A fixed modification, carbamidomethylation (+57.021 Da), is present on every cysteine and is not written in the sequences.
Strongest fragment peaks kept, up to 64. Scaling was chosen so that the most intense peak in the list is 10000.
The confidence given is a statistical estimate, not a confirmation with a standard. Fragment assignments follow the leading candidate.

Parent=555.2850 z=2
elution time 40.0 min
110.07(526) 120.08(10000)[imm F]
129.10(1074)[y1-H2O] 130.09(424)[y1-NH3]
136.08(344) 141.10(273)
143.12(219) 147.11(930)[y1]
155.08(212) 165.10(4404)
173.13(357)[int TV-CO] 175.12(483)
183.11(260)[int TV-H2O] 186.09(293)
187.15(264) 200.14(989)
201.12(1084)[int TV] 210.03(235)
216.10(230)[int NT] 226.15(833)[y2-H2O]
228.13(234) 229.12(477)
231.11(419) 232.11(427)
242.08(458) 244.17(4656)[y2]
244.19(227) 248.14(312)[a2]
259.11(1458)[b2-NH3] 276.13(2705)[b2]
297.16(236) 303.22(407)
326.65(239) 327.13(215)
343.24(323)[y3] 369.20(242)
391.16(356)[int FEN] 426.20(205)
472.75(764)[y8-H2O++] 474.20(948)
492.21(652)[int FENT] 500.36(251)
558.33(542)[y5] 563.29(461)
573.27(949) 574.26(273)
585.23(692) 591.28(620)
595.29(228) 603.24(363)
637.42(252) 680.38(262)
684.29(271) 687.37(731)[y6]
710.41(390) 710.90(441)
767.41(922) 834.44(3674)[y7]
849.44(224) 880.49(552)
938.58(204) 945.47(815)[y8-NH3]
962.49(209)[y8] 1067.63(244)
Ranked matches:
1. FQFENTVPK | 99%
PTMs: none
Elemental formula: C52H76N12O15
Monoisotopic mass: 1108.5553 Da
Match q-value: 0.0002
Protein: Alanyl (Membrane) aminopeptidase-like b isoform X1 (anpeplb, A0AC58HTJ3)
Location: 499-507
Residues the ladder does not order: N5-T6

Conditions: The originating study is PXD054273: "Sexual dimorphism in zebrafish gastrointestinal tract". Sample from Danio rerio. Conditions of this sample: material: gastrointestinal tract. Digest: trypsin. MS/MS on Q Exactive HF, fragmentation by HCD.